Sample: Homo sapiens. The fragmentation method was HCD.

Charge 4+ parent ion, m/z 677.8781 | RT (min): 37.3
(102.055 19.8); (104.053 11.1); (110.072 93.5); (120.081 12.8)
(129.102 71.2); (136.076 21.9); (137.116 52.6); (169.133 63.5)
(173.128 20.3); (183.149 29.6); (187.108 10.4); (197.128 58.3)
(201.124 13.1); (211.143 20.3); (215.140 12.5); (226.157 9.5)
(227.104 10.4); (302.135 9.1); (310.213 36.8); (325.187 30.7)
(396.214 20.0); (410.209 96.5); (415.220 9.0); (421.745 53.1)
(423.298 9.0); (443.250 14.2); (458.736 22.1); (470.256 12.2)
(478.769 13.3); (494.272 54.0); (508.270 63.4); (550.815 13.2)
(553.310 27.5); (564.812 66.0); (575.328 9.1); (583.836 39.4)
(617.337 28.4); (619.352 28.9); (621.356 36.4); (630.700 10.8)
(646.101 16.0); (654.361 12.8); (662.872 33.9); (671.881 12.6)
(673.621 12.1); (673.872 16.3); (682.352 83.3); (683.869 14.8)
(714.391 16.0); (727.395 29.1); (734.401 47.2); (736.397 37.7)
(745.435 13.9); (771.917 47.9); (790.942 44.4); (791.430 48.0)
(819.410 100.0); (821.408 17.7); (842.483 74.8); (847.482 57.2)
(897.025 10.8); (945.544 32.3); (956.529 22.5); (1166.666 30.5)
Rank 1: RVAPEEHPVLLTEAPLNPKANREK
Probability correct: 0.99
Not ruled out: none in contention
Calculated mass: 2707.4769 Da
Precursor error: +2.3 ppm
Bonds covered: 14 of 23
Peak identities: imm(E) 102.06, imm(H) 110.07, b2-NH3++ 120.08, y1-H2O 129.10, internal PV-CO 169.13, internal PL-CO 183.15, internal PV 197.13, internal PL 211.14, internal LT 215.14, internal PK 226.16, internal PE 227.10, internal TEA 302.14, internal PVL 310.21, internal PLN 325.19, b7++ 410.21, internal LTEA 415.22, y7++ 421.75, internal PVLL 423.30, b8++ 458.74, y8-NH3++ 470.26, y8++ 478.77, b9++ 508.27, b5 553.31, b10++ 564.81, y10-NH3++ 575.33, y10++ 583.84, y5 617.34, y11++ 619.35, b11++ 621.36, y17+++ 630.70, a6 654.36, b12-H2O++ 662.87, b12++ 671.88, precursor-NH3++++ 673.62, precursor-NH3++++ isotope 673.87, b6 682.35, y12++ 683.87, b13-H2O++ 727.40, y13++ 734.40, b13++ 736.40, y6 745.44, b14++ 771.92, y14++ 790.94, b7 819.41, y7 842.48, y15++ 847.48, y16++ 897.03, y17++ 945.54, y8 956.53, y10 1166.67